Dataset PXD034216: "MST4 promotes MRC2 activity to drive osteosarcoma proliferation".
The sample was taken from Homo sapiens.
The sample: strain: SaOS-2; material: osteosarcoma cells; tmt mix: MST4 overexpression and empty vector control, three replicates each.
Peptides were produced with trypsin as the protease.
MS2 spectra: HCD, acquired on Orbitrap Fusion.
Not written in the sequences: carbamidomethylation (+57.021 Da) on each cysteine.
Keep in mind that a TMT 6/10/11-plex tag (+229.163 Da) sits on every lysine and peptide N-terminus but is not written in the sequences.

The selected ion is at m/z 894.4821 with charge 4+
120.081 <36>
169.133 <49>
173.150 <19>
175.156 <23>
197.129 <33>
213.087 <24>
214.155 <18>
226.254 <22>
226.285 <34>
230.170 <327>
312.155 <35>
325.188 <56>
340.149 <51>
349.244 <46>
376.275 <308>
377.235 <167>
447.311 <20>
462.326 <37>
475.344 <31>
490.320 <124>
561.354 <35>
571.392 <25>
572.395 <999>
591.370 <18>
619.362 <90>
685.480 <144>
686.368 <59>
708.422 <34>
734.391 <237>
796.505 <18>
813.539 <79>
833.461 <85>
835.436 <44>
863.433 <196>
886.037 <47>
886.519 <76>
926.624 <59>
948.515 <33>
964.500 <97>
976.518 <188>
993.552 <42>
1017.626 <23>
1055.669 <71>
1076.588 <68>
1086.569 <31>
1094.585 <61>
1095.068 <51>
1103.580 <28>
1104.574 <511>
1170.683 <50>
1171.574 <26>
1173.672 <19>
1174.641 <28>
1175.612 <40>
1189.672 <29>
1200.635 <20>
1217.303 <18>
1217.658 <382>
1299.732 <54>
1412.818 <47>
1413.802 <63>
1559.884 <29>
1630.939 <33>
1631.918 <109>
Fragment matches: y1 376.275 | y2 490.320 | y3 561.354 | y4 708.422 | y7 1017.626 | y15++ 1094.585 | b5 833.461 | b6 964.500 | immonium F 120.081 | whole tag 230.170
Rank 1: VEVEFMPVQVPNDEEKNDPVLFANK
Est. probability: 0.90
Mods: only the fixed ones | Formula: C153[13C]12H259N34[15N]3O48S | Error: -0.1 ppm | Source protein: Lysophosphatidylcholine acyltransferase 2 (LPCAT2, Q7L5N7) | Location: 281-305 | Organism: Homo sapiens | Measured neutral mass: 3573.899 Da